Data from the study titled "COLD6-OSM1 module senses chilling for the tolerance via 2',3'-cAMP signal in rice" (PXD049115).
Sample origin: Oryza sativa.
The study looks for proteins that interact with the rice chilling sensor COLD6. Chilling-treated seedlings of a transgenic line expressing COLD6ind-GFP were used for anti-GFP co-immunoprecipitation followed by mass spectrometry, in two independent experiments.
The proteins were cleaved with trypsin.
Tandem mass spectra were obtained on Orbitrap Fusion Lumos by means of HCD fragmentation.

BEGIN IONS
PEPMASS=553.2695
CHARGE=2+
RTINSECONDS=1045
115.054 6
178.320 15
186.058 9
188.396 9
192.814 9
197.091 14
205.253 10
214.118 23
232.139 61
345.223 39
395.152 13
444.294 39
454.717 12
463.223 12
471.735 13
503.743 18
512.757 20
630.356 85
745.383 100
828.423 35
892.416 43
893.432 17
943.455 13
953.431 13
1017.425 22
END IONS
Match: VNM[+15.9949]DGEVIGR
Conf.: secure
Not ruled out: n/a
Calculated mass: 1104.5234 Da; Precursor error: +1.0 ppm
Assignments: y2+ at 232.139; y3+ at 345.223; y4+ at 444.294; y6+ at 630.356; y7+ at 745.383; y8+ at 892.416; b2+ at 214.118; y8-CH4SO+ at 828.423; b2-NH3+ at 197.091